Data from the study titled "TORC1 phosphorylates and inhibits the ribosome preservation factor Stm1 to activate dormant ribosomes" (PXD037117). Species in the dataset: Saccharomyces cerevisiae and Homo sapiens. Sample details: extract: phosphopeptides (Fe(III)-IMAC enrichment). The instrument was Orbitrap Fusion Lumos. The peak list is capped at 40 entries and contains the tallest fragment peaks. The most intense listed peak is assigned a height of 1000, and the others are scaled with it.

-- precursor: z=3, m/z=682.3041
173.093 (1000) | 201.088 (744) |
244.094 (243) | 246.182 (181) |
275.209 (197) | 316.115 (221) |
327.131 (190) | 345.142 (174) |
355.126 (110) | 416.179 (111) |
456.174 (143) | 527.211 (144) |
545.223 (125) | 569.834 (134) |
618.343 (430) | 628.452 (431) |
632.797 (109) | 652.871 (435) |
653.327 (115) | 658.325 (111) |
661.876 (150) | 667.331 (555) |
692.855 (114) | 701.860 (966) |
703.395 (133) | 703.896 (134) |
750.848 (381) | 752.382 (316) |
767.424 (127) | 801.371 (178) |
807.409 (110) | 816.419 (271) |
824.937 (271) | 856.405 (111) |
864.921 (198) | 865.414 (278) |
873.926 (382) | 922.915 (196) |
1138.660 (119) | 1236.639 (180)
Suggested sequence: none found
Neutral mass: 2043.890 Da